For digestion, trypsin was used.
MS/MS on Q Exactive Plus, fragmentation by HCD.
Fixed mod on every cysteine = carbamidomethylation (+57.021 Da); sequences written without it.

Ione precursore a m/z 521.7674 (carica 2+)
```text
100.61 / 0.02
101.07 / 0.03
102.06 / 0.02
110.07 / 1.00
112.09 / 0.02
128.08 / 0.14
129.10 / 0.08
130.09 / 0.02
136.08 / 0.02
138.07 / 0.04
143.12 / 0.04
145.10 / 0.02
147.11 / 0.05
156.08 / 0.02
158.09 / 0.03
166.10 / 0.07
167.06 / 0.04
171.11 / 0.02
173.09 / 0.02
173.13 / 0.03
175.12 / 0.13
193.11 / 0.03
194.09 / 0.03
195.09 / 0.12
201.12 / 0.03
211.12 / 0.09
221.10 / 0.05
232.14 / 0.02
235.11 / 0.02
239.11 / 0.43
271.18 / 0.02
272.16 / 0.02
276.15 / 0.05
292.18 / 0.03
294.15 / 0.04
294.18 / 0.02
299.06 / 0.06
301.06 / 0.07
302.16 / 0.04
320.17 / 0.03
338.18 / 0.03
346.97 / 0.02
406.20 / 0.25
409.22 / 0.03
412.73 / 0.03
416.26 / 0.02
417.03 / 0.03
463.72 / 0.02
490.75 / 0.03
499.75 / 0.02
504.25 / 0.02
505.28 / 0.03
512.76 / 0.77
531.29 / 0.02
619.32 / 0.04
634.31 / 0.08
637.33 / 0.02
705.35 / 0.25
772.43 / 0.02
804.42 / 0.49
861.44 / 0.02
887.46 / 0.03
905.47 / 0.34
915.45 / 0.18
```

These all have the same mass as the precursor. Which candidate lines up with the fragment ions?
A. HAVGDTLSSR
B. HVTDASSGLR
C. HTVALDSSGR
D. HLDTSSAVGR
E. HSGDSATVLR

Selected: C, HTVALDSSGR.

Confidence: secure, 99%
Ion assignments: 110.07 -> immonium H | 512.76 -> p-H2O^2+ | 804.42 -> y8 | 239.11 -> b2 | 905.47 -> y9 | 406.20 -> y4 | 705.35 -> y7 | 175.12 -> y1 | 211.12 -> a2 | 634.31 -> y6 | 221.10 -> b2-H2O | 143.12 -> int. VA-CO | 619.32 -> b6-H2O | 173.13 -> int. TV-CO | 338.18 -> b3 | 201.12 -> int. TV | 320.17 -> b3-H2O | 887.46 -> y9-H2O | 158.09 -> y1-NH3 | 409.22 -> b4 | 112.09 -> immonium R-NH3 | 171.11 -> int. VA | 637.33 -> b6 | 272.16 -> int. TVA | 232.14 -> y2